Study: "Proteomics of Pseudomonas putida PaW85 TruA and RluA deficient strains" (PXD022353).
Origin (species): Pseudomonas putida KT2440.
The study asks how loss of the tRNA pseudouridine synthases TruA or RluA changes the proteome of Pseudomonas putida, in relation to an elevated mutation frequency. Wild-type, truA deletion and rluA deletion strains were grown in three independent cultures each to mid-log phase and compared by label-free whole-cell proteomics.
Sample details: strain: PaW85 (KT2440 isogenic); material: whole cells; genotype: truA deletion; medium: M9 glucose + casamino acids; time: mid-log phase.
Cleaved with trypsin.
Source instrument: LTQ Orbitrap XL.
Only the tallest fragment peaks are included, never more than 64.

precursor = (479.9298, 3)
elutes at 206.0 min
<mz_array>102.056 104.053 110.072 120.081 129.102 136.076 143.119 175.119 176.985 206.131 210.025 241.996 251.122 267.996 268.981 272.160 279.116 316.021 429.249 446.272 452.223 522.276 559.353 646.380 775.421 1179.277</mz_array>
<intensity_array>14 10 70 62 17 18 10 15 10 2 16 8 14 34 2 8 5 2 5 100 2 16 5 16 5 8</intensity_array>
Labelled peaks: 102.06 = Imm-E, 104.05 = Imm-M, 120.08 = Imm-F, 175.12 = y1, 251.12 = a2, 272.16 = internal-TGI, 279.12 = b2, 429.25 = y4-NH3, 446.27 = y4, 559.35 = y5, 646.38 = y6, 775.42 = y7
Leading candidate: MFTGIIESIGTIR
How sure: 0.99
PTMs: none; Monoisotopic mass: 1436.7697 Da; Species: Pseudomonas putida; Order not shown by the fragments: M1-F2, T3-I6, G10-I12